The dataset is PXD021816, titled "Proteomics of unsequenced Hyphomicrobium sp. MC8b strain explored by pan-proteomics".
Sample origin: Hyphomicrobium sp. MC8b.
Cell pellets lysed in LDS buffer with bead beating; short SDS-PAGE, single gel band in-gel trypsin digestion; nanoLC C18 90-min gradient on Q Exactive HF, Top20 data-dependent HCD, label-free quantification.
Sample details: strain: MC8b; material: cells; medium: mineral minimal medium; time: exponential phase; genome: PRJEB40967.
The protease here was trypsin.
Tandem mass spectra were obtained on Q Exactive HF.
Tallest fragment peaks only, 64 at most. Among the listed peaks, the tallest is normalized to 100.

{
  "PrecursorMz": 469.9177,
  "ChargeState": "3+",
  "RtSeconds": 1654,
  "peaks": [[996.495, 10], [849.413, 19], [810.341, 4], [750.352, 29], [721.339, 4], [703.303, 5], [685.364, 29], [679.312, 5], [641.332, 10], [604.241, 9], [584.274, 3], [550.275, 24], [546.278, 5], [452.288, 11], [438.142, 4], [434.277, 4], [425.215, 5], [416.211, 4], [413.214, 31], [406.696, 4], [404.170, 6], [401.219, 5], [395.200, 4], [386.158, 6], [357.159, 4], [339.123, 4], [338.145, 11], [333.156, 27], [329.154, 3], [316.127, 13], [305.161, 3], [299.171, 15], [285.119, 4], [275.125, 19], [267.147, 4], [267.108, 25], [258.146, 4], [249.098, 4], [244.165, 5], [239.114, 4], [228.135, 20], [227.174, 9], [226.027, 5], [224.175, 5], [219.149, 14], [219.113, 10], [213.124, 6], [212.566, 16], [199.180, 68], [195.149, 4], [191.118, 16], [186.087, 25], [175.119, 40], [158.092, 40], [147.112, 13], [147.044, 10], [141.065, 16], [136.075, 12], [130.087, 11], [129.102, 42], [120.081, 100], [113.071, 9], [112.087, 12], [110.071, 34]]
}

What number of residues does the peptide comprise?
Residues: 12.

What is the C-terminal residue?
That is lysine (K).

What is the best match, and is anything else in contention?
LLNAFVAEHHEK
Reliability: 99%
Also possible: none close

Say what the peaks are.
y1 147.112; y3 413.214; y4 550.275; y5 679.312; y6 750.352; y7 849.413; y7++ 425.215; y8 996.495; b2 227.174; y1-H2O 129.102; y1-NH3 130.087; y2-H2O 258.146; y3-H2O 395.200; y7-H2O++ 416.211; a2 199.180; int. LNA 299.171; int. NAF 333.156; int. AEH 338.145; int. EHH-H2O 386.158; int. EHH 404.170; imm H 110.071; imm F 120.081